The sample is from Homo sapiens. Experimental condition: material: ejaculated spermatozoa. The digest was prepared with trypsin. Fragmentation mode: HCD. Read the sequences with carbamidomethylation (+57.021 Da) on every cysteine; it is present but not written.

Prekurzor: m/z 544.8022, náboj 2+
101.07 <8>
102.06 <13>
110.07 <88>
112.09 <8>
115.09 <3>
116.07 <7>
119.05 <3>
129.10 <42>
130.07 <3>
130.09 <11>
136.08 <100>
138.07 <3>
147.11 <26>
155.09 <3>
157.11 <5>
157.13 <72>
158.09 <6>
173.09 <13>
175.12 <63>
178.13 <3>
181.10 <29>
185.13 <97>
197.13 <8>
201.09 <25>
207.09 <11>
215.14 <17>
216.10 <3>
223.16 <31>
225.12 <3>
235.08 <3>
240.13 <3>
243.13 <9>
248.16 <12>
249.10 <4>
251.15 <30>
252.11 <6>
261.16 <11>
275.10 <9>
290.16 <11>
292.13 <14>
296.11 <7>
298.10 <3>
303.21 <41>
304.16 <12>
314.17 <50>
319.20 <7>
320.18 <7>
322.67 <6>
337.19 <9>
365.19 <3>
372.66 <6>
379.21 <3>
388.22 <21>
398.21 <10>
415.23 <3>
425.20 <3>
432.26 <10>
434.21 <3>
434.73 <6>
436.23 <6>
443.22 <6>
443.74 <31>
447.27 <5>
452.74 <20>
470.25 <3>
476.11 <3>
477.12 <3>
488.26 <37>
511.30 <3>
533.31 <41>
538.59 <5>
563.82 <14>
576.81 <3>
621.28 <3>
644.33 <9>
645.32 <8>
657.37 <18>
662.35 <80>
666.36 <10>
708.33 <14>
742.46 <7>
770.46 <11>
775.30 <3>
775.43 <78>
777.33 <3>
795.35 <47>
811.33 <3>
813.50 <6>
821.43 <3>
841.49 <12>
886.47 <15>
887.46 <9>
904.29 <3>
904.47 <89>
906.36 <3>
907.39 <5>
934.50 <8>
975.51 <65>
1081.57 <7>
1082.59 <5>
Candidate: IAELETEKR [high, 99%]
Mods: none | Mass error: +2.3 ppm | Matched intensity: 54% | Bonds covered: 8 of 8 | Protein: Axonemal dynein light intermediate polypeptide 1 (DNALI1, O14645) | Protein positions: 193-201 | Protein's organism: Homo sapiens | Order not shown by the fragments: none
Ion assignments: 102.06 is E immonium | 112.09 is R-NH3 immonium | 157.11 is y1-H2O | 157.13 is a2 | 158.09 is y1-NH3 | 173.09 is int AE-CO | 175.12 is y1 | 185.13 is b2 | 201.09 is int AE | 215.14 is int EL-CO | 225.12 is int EL-H2O | 243.13 is int EL | 303.21 is y2 | 314.17 is b3 | 322.67 is y5-H2O++ | 379.21 is y6-H2O++ | 388.22 is y6++ | 432.26 is y3 | 443.22 is int AELE | 443.74 is y7-H2O++ | 452.74 is y7++ | 488.26 is y8++ | 533.31 is y4 | 644.33 is y5-H2O | 645.32 is y5-NH3 | 662.35 is y5 | 775.43 is y6 | 886.47 is y7-H2O | 904.47 is y7 | 975.51 is y8